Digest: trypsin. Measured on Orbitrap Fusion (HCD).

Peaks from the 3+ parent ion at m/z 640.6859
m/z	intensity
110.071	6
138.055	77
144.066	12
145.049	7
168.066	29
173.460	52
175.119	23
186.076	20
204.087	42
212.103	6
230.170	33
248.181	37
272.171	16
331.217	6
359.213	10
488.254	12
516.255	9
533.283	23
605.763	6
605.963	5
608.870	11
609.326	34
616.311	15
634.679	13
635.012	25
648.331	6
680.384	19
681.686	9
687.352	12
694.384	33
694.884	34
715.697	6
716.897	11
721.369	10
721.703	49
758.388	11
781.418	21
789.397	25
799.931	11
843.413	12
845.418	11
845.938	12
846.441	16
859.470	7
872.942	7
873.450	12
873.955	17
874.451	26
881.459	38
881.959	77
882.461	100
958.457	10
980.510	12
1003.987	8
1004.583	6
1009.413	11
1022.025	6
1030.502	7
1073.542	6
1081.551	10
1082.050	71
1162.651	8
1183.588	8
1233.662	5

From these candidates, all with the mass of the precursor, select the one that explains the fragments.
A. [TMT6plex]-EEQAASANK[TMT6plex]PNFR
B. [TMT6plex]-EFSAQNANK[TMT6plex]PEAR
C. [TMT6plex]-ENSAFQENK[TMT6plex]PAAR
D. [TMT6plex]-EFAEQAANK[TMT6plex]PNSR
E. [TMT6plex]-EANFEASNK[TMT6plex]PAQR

Pick A, [TMT6plex]-EEQAASANK[TMT6plex]PNFR.

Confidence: near certain, 99%
Fragment ions: y1 (175.119), tag ion (230.170), a1 (331.217), b1 (359.213), b2 (488.254), y4-17 (516.255), y4 (533.283), b3 (616.311), prec-18^3 (634.679), prec-17^3 (635.012), b4 (687.352), b9^2 (694.384), b9^2 isotope (694.884), y11^2 (716.897), b5 (758.388), y12^2 (781.418), b11^2 (799.931), b6 (845.418), y6 (1004.583), b8 (1030.502), y8 (1162.651)